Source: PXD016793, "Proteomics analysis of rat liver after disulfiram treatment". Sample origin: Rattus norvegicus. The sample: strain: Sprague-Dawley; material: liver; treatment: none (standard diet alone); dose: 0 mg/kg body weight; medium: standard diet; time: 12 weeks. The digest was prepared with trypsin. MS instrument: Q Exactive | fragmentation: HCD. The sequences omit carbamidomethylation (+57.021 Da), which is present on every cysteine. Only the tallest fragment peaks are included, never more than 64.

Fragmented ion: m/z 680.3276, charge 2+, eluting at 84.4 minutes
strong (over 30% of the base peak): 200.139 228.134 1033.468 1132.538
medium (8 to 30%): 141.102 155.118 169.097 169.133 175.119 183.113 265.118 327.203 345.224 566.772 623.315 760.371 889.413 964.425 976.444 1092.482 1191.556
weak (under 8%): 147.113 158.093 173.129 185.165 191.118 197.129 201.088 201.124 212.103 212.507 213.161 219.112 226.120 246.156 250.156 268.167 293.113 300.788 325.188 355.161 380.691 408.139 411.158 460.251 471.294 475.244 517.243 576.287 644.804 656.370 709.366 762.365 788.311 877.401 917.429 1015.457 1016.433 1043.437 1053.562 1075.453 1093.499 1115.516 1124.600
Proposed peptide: APVQSDWTGGWR, 0.99
PTMs: none
Theoretical neutral mass: 1358.6367 Da
Mass error: +2.9 ppm
Bond coverage: 9 of 11
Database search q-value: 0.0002
Protein: Trim14 protein (Trim14, B2RYH2)
Assignments:
mz,ion
141.10,a2
158.09,y1-NH3
169.10,b2
175.12,y1
250.16,b3-H2O
268.17,b3
475.24,y4
576.29,y5
644.80,y11 2+
762.37,y6
877.40,y7
964.43,y8
1075.45,y9-NH3
1092.48,y9
1191.56,y10